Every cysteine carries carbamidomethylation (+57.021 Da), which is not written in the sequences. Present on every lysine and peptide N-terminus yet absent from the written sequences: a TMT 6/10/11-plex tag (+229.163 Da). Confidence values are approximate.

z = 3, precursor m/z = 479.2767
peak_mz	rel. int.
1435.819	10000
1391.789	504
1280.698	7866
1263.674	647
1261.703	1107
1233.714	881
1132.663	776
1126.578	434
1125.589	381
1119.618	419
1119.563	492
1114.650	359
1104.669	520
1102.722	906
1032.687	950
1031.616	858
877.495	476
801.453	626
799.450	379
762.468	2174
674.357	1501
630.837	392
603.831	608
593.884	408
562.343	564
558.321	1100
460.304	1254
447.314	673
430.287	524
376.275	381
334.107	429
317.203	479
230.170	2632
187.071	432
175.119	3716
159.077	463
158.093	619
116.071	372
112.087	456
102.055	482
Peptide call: SLEDKTER
Estimated confidence: confident, 99%
Modifications: only the fixed ones
Formula: C55[13C]8H108N14[15N]2O21
Theoretical neutral mass: 1434.8084 Da
Error: -0.1 ppm
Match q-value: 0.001
Residues the ladder does not order: none
Marked peaks:
mz,ion
102.055,imm. E
112.087,imm. R-NH3
158.093,y1-NH3
175.119,y1
230.170,cleaved tag
317.203,b1
430.287,b2
558.321,b6-NH3²⁺
674.357,b4
762.468,y4
877.495,y5
1031.616,b5
1104.669,a6
1114.650,b6-H2O
1119.618,y7
1132.663,b6
1233.714,a7
1261.703,b7
1435.819,p

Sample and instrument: The sample is from Homo sapiens. Sample details: material: esophageal biopsy; multiplexed: Barrett's esophagus, paired adjacent normal and non-Barrett's control biopsies. Digestion of the proteins employed trypsin. Note that the instrument was Q Exactive HF-X. Multiply charged fragments may be listed at their singly charged m/z, since the data were charge-deconvoluted.